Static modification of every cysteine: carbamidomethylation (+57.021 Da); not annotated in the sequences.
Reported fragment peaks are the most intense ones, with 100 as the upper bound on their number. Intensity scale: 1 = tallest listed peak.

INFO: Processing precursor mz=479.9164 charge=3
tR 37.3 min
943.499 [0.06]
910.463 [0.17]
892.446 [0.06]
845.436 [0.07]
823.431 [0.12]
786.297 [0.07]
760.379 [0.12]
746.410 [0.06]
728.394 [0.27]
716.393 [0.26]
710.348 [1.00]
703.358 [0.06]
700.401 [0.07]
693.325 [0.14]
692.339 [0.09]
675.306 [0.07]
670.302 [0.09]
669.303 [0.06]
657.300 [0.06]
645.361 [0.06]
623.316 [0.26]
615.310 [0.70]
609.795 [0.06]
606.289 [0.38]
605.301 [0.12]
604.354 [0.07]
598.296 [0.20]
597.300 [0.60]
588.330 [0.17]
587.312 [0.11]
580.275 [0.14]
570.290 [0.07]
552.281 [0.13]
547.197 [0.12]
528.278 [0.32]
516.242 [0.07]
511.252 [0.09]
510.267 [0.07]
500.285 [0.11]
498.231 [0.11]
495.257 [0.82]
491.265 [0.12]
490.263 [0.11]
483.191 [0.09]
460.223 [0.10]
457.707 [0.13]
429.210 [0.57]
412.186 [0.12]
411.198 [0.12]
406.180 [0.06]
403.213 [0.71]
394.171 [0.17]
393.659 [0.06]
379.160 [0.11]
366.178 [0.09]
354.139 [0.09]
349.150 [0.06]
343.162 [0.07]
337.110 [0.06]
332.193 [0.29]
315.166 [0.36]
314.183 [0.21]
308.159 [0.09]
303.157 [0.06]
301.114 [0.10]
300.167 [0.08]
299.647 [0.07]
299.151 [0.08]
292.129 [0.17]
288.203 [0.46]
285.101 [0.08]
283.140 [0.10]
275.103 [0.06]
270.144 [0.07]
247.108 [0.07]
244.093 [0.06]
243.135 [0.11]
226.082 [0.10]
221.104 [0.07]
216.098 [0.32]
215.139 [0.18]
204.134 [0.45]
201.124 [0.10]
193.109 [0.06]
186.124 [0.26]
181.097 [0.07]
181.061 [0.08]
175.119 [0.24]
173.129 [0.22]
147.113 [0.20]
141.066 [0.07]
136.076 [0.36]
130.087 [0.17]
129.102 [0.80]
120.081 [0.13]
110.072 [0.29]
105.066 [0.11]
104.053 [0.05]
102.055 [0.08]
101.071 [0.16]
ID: KGNEVSLSQYQGK 99%
Modifications: none
Theoretical neutral mass: 1436.7260 Da
Precursor error: +1.0 ppm
Matched intensity: 68%
Cleavages seen: 11 of 12
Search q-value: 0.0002
Protein: Glutathione peroxidase (PBR_0431, D8DUF1)
Residues: 13-25
Taxon: Segatella baroniae
Residues the ladder does not order: K1-G2
Peak assignments:
710.348,y6
495.257,y4
129.102,y1-H2O
403.213,y7-H2O++
615.310,b6
597.300,b6-H2O
429.210,b4
204.134,y2
606.289,y5-NH3
136.076,immonium Y
315.166,y3-NH3
528.278,b5
216.098,internal-SQ
332.193,y3
728.394,b7
623.316,y5
186.124,b2
173.129,internal-SL-CO
314.183,y3-H2O
147.113,y1
910.463,y8
292.129,internal-QY
130.087,y1-NH3
101.071,immonium Q
693.325,y6-NH3
823.431,y7
411.198,b4-H2O
412.186,b4-NH3
587.312,a6
500.285,a5
379.160,internal-SQY
301.114,internal-GNE
201.124,internal-SL
226.082,internal-NE-H2O
283.140,b3-NH3
511.252,b5-NH3
308.159,b6++
692.339,y6-H2O
299.151,b6-H2O++
102.055,immonium E
300.167,b3
700.401,a7
510.267,b5-H2O
343.162,internal-NEV
299.647,b6-NH3++
349.150,internal-YQG
892.446,y8-H2O
244.093,internal-NE

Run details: Origin (species): Segatella baroniae B14. Digest: trypsin. How were the spectra acquired? On Q Exactive HF, using HCD.